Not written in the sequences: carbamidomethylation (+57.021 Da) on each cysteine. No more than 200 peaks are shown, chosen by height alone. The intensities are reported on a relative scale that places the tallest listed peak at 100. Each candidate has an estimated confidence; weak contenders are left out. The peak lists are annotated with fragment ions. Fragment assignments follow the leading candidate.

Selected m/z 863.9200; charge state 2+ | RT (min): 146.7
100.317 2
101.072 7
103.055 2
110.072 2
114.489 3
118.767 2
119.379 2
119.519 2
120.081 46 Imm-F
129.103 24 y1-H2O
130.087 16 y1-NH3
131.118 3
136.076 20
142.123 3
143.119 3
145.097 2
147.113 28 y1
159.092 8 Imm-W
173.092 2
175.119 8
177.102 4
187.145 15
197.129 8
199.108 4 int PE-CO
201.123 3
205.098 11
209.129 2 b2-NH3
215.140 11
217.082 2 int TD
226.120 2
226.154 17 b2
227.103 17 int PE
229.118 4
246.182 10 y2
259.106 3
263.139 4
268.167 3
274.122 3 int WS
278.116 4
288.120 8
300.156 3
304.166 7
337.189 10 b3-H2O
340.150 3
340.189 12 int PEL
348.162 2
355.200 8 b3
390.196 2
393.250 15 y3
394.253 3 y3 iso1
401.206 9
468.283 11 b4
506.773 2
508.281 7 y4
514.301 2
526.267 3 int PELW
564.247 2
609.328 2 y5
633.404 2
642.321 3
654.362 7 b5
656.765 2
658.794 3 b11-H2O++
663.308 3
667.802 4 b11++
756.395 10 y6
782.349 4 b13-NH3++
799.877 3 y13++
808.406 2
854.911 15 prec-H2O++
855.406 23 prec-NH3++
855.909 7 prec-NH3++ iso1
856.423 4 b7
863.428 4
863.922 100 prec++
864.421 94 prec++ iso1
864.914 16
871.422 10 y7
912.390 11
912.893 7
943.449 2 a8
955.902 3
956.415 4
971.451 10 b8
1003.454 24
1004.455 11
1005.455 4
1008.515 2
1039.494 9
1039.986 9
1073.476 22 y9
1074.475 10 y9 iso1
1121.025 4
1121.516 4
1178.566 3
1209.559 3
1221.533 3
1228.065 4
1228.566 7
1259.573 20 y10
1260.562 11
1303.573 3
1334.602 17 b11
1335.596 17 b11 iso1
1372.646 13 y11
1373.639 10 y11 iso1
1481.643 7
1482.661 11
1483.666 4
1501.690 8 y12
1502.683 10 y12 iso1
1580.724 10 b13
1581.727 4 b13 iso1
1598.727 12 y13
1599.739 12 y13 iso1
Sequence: KPELWSDDFTDFVK
Confidence: leaning
Next best: KPELWSDN[Deamidated]FTDFVK (doubtful)
Observed mass: 1725.825 Da

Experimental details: Sample organism: Homo sapiens. Conditions of this sample: material: cell line. Enzyme: trypsin. The technique used to fragment the peptides was HCD.